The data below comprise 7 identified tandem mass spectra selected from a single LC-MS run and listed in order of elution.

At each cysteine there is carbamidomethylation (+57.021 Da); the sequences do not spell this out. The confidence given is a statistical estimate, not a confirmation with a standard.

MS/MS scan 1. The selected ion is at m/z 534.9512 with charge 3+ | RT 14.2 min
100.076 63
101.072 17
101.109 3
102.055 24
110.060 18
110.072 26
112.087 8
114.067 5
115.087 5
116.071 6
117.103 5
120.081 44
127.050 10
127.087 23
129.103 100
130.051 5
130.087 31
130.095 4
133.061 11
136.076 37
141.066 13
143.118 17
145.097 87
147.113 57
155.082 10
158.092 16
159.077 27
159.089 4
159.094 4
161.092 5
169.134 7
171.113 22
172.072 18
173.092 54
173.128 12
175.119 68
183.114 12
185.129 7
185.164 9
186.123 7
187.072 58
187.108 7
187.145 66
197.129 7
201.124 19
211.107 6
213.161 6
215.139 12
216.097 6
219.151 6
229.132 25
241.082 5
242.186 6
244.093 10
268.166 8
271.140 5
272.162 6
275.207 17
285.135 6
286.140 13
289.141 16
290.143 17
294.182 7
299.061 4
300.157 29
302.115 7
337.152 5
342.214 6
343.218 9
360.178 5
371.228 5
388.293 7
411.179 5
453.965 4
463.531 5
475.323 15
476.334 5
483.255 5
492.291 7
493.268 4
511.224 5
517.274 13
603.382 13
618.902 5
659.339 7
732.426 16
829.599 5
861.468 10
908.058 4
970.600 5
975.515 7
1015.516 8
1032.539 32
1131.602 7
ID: ATIGEVGNEEQSLKK - very strong
Fragment assignments: 147.113 is y1, 275.207 is y2, 388.293 is y3, 475.323 is y4, 603.382 is y5, 732.426 is y6, 861.468 is y7, 975.515 is y8, 1032.539 is y9, 1131.602 is y10, 659.339 is y12²⁺, 173.092 is b2, 129.103 is y1-H2O, 130.087 is y1-NH3, 1015.516 is y9-NH3, 155.082 is b2-H2O, 268.166 is b3-H2O, 145.097 is a2, 271.140 is int(VGN), 272.162 is int(TIG), 286.140 is int(GEV), 300.157 is int(IGE), 101.072 is imm Q, 101.109 is imm K, 102.055 is imm E, 476.334 is y4+i

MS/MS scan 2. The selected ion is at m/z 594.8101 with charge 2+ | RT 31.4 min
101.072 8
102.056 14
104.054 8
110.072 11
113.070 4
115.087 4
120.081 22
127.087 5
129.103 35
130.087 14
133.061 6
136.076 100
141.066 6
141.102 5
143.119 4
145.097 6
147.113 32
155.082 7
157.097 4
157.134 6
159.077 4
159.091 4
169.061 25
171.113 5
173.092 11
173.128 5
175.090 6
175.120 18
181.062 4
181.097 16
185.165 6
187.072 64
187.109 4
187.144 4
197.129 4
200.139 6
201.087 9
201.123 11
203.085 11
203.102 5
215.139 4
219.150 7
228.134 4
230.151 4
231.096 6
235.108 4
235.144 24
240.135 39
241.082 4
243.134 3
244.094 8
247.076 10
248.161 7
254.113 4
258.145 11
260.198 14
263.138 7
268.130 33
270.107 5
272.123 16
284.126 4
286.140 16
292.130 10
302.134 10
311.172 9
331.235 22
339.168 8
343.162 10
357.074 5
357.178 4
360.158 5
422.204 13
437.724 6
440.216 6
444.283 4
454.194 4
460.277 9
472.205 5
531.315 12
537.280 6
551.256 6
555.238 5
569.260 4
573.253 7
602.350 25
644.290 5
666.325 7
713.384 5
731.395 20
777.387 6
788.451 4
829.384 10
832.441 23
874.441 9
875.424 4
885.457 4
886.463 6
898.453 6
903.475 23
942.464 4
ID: EGVATEAAEALK - very strong
Fragment assignments: 147.113 is y1, 260.198 is y2, 331.235 is y3, 460.277 is y4, 531.315 is y5, 602.350 is y6, 731.395 is y7, 832.441 is y8, 903.475 is y9, 187.072 is b2, 286.140 is b3, 357.178 is b4, 129.103 is y1-H2O, 130.087 is y1-NH3, 713.384 is y7-H2O, 169.061 is b2-H2O, 268.130 is b3-H2O, 339.168 is b4-H2O, 440.216 is b5-H2O, 569.260 is b6-H2O, 102.056 is a1, 159.077 is a2, 258.145 is a3, 228.134 is int(GVA), 254.113 is int(EAA-H2O), 272.123 is int(EAA), 284.126 is int(ATE-H2O), 302.134 is int(ATE), 343.162 is int(AAEA)

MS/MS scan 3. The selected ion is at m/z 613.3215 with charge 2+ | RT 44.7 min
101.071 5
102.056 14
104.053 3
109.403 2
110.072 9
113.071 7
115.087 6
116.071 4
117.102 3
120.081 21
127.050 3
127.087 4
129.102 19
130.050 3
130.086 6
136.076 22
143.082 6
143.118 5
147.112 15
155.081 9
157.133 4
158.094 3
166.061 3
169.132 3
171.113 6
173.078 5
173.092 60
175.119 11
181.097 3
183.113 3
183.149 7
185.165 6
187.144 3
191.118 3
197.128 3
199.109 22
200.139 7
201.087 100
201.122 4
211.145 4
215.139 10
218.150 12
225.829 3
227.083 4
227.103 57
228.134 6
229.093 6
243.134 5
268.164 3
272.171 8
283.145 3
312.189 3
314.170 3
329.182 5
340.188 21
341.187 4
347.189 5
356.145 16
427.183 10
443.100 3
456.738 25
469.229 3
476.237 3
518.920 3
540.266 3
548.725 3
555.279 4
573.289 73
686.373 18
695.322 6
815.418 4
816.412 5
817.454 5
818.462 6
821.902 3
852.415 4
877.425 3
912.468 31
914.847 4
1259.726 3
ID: AELPEIPEEAK - very strong
Fragment assignments: 147.112 is y1, 218.150 is y2, 347.189 is y3, 476.237 is y4, 573.289 is y5, 686.373 is y6, 815.418 is y7, 912.468 is y8, 456.738 is y8²⁺, 201.087 is b2, 314.170 is b3, 540.266 is b5, 129.102 is y1-H2O, 130.086 is y1-NH3, 200.139 is y2-H2O, 201.122 is y2-NH3, 329.182 is y3-H2O, 555.279 is y5-H2O, 173.092 is a2, 183.149 is int(LP-CO), 199.109 is int(PE-CO), 211.145 is int(LP), 215.139 is int(EL-CO), 227.103 is int(PE), 243.134 is int(EL), 340.188 is int(ELP), 356.145 is int(PEE), 427.183 is int(PEEA), 469.229 is int(ELPE), 695.322 is int(PEIPEE), 102.056 is imm E, 341.187 is int(ELP)+i

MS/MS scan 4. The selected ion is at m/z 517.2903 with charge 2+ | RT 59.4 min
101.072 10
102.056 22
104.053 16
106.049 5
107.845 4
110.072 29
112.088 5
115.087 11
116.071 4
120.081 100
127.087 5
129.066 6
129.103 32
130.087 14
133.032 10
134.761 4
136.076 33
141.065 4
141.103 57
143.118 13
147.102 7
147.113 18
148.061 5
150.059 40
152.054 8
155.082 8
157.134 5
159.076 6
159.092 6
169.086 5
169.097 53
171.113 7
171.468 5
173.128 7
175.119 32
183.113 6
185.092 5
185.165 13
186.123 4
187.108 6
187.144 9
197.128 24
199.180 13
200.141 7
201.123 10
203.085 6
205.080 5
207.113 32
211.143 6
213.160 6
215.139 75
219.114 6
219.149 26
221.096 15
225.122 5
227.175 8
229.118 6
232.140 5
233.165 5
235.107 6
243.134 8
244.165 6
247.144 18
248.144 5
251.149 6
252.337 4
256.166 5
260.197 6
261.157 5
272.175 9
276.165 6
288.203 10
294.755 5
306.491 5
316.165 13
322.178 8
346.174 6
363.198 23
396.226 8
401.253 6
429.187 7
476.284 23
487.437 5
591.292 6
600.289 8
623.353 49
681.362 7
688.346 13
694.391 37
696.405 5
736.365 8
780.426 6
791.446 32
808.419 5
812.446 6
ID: ELPAFISTR - very strong
Fragment assignments: 175.119 is y1, 276.165 is y2, 363.198 is y3, 476.284 is y4, 623.353 is y5, 694.391 is y6, 791.446 is y7, 396.226 is y7²⁺, 243.134 is b2, 346.174 is y3-NH3, 225.122 is b2-H2O, 322.178 is b3-H2O, 102.056 is a1, 215.139 is a2, 316.165 is int(PAF), 112.088 is imm R-NH3, 120.081 is imm F

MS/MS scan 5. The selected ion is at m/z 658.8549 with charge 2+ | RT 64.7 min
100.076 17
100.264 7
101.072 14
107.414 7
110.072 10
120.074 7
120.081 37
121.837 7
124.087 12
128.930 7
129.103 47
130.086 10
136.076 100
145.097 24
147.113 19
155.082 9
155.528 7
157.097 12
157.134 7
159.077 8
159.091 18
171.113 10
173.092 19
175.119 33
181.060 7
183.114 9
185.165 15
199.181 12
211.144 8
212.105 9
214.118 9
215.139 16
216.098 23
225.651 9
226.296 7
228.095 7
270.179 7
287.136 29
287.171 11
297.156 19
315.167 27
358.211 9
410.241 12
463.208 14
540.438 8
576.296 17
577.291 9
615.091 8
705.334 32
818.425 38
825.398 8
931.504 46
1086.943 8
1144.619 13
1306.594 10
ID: ATGGVLLELCQR - very strong
Fragment assignments: 175.119 is y1, 463.208 is y3, 576.296 is y4, 705.334 is y5, 818.425 is y6, 931.504 is y7, 1144.619 is y10, 173.092 is b2, 287.136 is b4, 155.082 is b2-H2O, 212.105 is b3-H2O, 145.097 is a2, 214.118 is int(GGV), 216.098 is int(TGG), 270.179 is int(GVL), 315.167 is int(TGGV), 101.072 is imm Q, 577.291 is y4+i

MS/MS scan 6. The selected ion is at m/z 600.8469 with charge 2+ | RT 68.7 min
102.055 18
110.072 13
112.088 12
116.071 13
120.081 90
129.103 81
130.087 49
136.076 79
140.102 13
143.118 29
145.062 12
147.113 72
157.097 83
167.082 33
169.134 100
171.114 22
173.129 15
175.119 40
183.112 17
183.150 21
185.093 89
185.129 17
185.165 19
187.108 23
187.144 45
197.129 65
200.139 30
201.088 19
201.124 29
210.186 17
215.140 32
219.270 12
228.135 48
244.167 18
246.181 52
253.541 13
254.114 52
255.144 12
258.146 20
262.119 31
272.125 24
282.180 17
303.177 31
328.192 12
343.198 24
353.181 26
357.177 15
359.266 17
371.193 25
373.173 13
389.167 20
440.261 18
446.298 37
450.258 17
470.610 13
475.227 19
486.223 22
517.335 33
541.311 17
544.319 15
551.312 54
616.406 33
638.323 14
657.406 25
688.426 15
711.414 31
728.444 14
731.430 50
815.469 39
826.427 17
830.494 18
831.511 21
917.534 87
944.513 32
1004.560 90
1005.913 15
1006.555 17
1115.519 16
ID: VPSSVDVASLVK - very strong
Fragment assignments: 147.113 is y1, 246.181 is y2, 359.266 is y3, 446.298 is y4, 517.335 is y5, 616.406 is y6, 731.430 is y7, 830.494 is y8, 917.534 is y9, 1004.560 is y10, 551.312 is y11²⁺, 197.129 is b2, 371.193 is b4, 129.103 is y1-H2O, 130.087 is y1-NH3, 353.181 is b4-H2O, 169.134 is a2, 343.198 is a4, 254.114 is int(PSS-H2O), 258.146 is int(VAS), 272.125 is int(PSS), 373.173 is int(DVAS), 389.167 is int(SSVD), 486.223 is int(PSSVD)

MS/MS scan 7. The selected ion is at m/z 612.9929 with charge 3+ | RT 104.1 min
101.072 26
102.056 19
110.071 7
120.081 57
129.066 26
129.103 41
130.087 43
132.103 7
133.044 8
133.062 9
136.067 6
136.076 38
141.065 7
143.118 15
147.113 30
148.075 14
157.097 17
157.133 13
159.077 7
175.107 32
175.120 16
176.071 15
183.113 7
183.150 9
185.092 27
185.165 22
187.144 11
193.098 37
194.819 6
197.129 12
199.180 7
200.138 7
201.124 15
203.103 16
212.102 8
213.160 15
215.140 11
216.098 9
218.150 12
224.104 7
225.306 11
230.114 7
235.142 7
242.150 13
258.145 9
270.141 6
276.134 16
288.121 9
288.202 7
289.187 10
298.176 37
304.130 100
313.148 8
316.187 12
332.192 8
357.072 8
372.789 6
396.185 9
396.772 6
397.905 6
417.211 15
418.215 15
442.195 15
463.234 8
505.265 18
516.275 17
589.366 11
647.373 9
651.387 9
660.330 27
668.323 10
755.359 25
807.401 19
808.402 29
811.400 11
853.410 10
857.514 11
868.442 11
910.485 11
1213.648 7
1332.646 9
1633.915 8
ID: TTLLPSGAEVLSYSEAAK - very strong
Fragment assignments: 147.113 is y1, 218.150 is y2, 289.187 is y3, 505.265 is y5, 668.323 is y6, 755.359 is y7, 868.442 is y8, 203.103 is b2, 316.187 is b3, 129.103 is y1-H2O, 130.087 is y1-NH3, 200.138 is y2-H2O, 201.124 is y2-NH3, 185.092 is b2-H2O, 298.176 is b3-H2O, 175.107 is a2, 216.098 is int(SGA), 288.121 is int(SEA), 313.148 is int(PSGA), 442.195 is int(PSGAE), 102.056 is imm E, 136.076 is imm Y

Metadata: Saliva pellets cleaned by differential centrifugation and 5 µm filtration, FFIEF fractionated into 8 pooled fractions, SDS/urea lysis, FASP trypsin digestion; EASY-nLC 1000 with Q Exactive Plus, 120 min gradient, positive mode, top-20 DDA. Protease used: trypsin. These are HCD spectra acquired on Q Exactive Plus.